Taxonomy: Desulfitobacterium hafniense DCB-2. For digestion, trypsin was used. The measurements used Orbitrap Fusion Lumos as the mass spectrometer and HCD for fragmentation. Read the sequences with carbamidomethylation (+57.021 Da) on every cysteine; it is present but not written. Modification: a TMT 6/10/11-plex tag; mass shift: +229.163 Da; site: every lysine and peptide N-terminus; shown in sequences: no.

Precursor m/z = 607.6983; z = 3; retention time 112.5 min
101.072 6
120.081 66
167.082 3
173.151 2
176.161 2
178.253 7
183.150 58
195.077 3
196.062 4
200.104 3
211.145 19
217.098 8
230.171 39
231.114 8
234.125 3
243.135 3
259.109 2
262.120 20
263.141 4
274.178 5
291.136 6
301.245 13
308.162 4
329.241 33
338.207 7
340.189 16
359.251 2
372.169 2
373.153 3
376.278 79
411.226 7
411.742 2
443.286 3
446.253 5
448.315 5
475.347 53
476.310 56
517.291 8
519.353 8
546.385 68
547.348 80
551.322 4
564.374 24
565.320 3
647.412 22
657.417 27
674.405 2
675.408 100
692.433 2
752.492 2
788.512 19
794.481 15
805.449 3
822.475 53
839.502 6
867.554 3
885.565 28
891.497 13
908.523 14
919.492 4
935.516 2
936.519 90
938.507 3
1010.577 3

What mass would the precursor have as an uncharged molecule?
1820.073 Da; that is (m/z − 1.00728) times 3.

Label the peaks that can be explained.
y1 (376.278) | y2 (475.347) | y3 (546.385) | y5 (788.512) | y6 (885.565) | y6(2+) (443.286) | b1 (329.241) | b2 (476.310) | b3 (547.348) | b4 (675.408) | b5 (822.475) | b6 (936.519) | y1-NH3 (359.251) | y4-H2O (657.417) | y6-H2O (867.554) | b5-NH3 (805.449) | b6-NH3 (919.492) | a1 (301.245) | a2 (448.315) | a3 (519.353) | a4 (647.412) | a5 (794.481) | a6 (908.523) | int PI-CO (183.150) | int AQ (200.104) | int PI (211.145) | int FN-CO (234.125) | int IE (243.135) | int FN (262.120) | int PIE (340.189) | int PIEA (411.226) | imm Q (101.072) | imm F (120.081) | cleaved tag (230.171)

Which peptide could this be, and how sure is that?
VFAQFNPIEAVK - 99%

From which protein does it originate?
Methyl-accepting chemotaxis sensory transducer (Dhaf_4543, B8FWP6), residues 206 to 217.

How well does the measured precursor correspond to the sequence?
Error +7.1 ppm vs. calculated m/z 607.6940.